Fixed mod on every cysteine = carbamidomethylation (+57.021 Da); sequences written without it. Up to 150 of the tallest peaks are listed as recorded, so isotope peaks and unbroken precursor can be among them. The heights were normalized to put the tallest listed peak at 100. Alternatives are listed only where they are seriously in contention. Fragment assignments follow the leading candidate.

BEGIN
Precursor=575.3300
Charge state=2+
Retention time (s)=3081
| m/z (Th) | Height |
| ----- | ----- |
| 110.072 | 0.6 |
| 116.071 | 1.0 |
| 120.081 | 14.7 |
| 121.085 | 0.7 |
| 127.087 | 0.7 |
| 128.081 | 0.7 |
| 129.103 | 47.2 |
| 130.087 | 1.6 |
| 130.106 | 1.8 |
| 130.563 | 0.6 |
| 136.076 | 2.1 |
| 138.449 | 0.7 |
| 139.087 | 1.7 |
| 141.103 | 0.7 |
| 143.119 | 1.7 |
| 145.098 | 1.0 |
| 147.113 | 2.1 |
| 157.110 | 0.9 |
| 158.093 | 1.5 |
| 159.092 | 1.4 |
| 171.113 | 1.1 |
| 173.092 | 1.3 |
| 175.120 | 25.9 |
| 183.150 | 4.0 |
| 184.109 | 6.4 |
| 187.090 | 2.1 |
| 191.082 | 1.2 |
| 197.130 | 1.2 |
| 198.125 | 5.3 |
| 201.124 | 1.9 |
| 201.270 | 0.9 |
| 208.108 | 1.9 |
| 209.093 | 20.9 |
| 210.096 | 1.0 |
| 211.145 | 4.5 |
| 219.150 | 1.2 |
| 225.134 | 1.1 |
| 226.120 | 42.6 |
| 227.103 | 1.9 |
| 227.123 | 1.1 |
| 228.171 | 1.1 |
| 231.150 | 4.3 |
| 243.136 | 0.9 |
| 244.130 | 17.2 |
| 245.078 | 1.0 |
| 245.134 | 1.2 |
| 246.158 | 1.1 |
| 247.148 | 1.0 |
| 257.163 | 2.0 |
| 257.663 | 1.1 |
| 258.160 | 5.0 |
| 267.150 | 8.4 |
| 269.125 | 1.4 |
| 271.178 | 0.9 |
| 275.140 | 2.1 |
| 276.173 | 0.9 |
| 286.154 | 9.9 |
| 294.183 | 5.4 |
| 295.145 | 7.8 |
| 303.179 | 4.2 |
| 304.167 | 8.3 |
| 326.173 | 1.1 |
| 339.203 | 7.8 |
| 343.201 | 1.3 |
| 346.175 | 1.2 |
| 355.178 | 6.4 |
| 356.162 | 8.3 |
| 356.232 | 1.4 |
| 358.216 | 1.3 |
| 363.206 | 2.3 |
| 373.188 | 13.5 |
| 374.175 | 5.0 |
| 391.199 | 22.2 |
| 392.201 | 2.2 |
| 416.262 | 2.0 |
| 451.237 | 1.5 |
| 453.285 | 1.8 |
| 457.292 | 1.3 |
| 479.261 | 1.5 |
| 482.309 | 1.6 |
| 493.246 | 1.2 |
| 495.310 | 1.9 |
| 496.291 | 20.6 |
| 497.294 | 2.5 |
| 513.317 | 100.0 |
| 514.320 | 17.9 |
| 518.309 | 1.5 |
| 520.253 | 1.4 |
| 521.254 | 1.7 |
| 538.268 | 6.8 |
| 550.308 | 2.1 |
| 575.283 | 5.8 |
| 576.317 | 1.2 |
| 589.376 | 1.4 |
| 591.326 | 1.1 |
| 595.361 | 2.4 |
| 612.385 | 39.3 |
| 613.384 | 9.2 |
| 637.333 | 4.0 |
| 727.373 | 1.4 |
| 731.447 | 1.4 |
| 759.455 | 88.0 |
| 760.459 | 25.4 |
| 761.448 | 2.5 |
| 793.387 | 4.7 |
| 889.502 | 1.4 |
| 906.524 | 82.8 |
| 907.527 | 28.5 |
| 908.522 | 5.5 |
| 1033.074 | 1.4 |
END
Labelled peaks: [(175.120, "y1"), (303.179, "y2"), (416.262, "y3"), (513.317, "y4"), (257.163, "y4²⁺"), (612.385, "y5"), (759.455, "y6"), (906.524, "y7"), (244.130, "b2"), (391.199, "b3"), (538.268, "b4"), (637.333, "b5"), (157.110, "y1-H2O"), (158.093, "y1-NH3"), (286.154, "y2-NH3"), (495.310, "y4-H2O"), (496.291, "y4-NH3"), (595.361, "y5-NH3"), (889.502, "y7-NH3"), (226.120, "b2-H2O"), (227.103, "b2-NH3"), (373.188, "b3-H2O"), (374.175, "b3-NH3"), (520.253, "b4-H2O"), (479.261, "b8-H2O²⁺"), (363.206, "a3"), (183.150, "int(PL-CO)"), (197.130, "int(VP)"), (211.145, "int(PL)"), (267.150, "int(FF-CO)"), (276.173, "int(KF)"), (295.145, "int(FF)"), (339.203, "int(PLQ)"), (120.081, "imm. F"), (121.085, "imm. F M+1"), (227.123, "b2-H2O M+1"), (245.134, "b2 M+1"), (257.663, "y4²⁺ M+1"), (392.201, "b3 M+1"), (497.294, "y4-NH3 M+1"), (514.320, "y4 M+1"), (613.384, "y5 M+1"), (760.459, "y6 M+1"), (907.527, "y7 M+1"), (908.522, "y7 M+2")]
Matches:
#1 DKFFVPLQR [90%]
Elemental formula: C55H84N14O13
Explained intensity: 76%
Cleavages seen: 7 of 8
Protein: Small RNA 2'-O-methyltransferase (HENMT1, Q5T8I9)
Protein's organism: Homo sapiens

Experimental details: Species: Homo sapiens. Which fragmentation method? HCD.